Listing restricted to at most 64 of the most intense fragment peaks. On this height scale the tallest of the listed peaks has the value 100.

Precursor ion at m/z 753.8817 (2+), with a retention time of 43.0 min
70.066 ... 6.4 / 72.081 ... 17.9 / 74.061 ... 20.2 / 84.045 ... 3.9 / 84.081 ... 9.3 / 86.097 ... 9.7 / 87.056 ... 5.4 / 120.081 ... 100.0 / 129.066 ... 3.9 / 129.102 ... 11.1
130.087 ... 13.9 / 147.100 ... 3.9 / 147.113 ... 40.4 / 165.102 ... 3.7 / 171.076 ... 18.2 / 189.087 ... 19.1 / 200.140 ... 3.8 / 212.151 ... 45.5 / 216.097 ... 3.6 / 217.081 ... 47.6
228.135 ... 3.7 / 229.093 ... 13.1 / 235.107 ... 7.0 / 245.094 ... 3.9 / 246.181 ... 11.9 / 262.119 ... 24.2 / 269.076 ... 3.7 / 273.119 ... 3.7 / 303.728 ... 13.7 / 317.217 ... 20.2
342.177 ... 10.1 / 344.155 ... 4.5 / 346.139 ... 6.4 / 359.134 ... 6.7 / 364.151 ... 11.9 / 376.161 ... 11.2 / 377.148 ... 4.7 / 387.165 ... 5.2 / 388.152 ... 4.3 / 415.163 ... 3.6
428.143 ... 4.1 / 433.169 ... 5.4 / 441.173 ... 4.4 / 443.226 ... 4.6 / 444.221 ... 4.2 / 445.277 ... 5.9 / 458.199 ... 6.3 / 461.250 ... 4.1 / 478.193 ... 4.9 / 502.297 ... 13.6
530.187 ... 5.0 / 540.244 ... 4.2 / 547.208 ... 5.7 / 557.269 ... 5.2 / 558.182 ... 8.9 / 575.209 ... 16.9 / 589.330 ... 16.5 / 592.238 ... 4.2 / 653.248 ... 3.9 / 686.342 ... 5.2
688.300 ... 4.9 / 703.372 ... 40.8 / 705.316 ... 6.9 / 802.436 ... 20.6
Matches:
- SFENNLIIDWQK [confident, 99%]
Precursor error: -1.7 ppm; Observed mass: 1505.749 Da; Order not fixed by the main ion series: S1-F2, I7-D9, W10-Q11
Explained peaks: imm. E-H2O at 84.05, imm. K-NH3 at 84.08, imm. L/I at 86.10, imm. N at 87.06, imm. F at 120.08, y1-H2O at 129.10, y1-NH3 at 130.09, y1 at 147.11, b2 at 235.11, internal NNL at 342.18, b3-H2O at 346.14, b3 at 364.15, y3-NH3 at 444.22, y3 at 461.25, b4 at 478.19, b5-NH3 at 575.21, b5 at 592.24, b6-NH3 at 688.30, b6 at 705.32, y6 at 802.44

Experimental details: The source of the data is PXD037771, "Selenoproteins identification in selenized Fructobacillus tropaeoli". The sample was sourced from Fructobacillus tropaeoli. Sample details: strain: CRL 2034; material: cell-free extract; medium: MRSf; time: 24 h growth; extract: size-exclusion chromatography selenium peak fraction, trypsin digest. Proteins were digested with trypsin. Instrument: Q Exactive HF, HCD.